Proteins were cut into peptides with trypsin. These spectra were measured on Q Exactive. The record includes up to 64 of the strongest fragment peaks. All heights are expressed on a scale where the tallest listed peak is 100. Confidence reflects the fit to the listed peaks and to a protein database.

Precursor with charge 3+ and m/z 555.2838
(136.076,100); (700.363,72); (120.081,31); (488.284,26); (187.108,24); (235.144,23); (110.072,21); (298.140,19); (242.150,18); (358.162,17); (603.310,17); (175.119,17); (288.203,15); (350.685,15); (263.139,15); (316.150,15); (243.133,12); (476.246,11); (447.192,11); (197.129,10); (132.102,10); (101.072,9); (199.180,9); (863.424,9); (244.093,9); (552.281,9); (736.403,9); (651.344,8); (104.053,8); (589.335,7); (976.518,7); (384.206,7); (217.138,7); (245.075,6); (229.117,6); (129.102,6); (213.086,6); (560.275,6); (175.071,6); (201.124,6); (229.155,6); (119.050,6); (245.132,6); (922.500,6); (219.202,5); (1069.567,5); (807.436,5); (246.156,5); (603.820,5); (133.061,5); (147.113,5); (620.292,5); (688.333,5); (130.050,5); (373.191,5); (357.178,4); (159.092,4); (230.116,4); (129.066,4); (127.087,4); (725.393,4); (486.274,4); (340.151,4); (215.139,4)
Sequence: DSLMLQLYPDAELR
Match probability: 0.99
Mods: none
Elemental formula: C73H118N18O24S
Theoretical neutral mass: 1662.8287 Da
Precursor mass error: +0.5 ppm
Explained intensity: 56%
Bonds covered: 10 of 13
Neutral mass: 1662.830 Da
Peak labels: 136.076 is imm Y; 700.363 is y6; 488.284 is y4; 298.140 is b3-18; 242.150 is int LQ; 603.310 is y5; 175.119 is y1; 288.203 is y2; 350.685 is y6^2; 316.150 is b3; 243.133 is int EL; 447.192 is b4; 101.072 is imm Q; 863.424 is y7; 104.053 is imm M; 976.518 is y8; 217.138 is int LM-28; 213.086 is int PD; 560.275 is b5; 175.071 is a2; 201.124 is int SL; 245.132 is int LM; 688.333 is b6; 373.191 is int MLQ; 486.274 is int LMLQ; 215.139 is int EL-28